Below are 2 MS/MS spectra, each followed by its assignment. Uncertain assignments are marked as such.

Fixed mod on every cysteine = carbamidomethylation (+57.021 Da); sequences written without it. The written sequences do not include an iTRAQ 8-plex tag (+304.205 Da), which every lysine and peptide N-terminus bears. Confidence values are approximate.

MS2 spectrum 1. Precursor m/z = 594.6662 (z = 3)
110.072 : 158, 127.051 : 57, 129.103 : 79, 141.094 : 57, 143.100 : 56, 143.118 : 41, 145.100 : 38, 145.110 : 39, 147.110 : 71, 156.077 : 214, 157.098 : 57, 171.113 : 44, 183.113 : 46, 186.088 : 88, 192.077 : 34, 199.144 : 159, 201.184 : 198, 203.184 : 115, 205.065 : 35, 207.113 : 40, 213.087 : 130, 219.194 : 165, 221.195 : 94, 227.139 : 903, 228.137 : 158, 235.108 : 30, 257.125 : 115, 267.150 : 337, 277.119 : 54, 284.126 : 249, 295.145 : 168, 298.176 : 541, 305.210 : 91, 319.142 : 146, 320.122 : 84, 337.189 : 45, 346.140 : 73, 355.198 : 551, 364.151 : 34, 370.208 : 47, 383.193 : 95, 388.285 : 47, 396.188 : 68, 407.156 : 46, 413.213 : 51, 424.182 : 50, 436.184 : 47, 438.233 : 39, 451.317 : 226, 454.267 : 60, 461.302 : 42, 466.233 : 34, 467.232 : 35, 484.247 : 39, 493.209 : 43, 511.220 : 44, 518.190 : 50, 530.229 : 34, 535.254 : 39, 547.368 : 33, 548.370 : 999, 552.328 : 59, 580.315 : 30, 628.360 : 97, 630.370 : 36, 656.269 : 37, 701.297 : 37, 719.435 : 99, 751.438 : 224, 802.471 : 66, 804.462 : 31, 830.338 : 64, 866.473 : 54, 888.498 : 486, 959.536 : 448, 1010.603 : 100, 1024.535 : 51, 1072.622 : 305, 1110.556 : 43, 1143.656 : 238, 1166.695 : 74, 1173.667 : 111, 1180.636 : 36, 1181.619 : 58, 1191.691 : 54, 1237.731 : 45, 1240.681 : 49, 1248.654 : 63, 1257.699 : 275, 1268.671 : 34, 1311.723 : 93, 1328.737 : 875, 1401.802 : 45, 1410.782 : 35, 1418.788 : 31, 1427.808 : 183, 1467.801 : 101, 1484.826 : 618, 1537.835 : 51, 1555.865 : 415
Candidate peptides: {"FGQ[Deamidated]PAAVPCPK via the M+1 peak": "45%", "FGQPAAVPCPK via the M+2 peak": "25%"}
Deamidation and a 13C precursor both add about 1 Da.
Precursor neutral mass: 1780.977 Da (M+1 peak)
Matched peaks, assuming the first: 451.317 [y1], 548.370 [y2], 1143.656 [y8], 305.210 [whole tag]

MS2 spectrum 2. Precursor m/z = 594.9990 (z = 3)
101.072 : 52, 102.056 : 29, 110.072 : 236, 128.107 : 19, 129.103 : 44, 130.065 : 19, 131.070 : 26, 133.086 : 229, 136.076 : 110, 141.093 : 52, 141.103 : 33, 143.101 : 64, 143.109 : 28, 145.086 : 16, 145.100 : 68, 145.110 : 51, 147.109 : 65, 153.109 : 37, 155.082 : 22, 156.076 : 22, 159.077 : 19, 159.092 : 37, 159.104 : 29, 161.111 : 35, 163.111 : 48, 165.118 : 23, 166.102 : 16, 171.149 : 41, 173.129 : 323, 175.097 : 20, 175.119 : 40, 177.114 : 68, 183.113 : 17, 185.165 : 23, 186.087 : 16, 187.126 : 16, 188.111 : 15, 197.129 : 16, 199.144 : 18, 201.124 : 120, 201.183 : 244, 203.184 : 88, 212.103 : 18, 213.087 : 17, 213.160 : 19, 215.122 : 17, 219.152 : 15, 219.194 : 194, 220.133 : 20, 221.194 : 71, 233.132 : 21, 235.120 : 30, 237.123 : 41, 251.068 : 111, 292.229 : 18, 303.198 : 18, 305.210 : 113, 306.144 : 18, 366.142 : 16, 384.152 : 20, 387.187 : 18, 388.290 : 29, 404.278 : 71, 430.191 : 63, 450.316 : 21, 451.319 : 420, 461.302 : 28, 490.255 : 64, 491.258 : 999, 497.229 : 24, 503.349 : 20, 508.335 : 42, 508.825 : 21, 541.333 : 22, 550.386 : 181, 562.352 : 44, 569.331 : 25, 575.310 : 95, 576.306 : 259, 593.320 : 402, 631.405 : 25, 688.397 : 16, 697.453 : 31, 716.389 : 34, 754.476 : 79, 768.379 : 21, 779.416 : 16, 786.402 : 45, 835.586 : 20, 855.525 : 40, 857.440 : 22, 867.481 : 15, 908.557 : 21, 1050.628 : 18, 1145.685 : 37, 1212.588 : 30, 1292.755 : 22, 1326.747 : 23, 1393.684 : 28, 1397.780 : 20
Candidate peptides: not identified
Precursor neutral mass: 1781.975 Da

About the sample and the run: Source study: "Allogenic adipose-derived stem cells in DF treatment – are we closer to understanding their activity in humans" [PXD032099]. The sample comes from Homo sapiens. Sample details: material: wound scraping; clinical group: neuropathic diabetic foot ulcer. Protease: trypsin. Source instrument: Q Exactive. Fragments with a clear isotope pattern were recalculated as singly charged ions.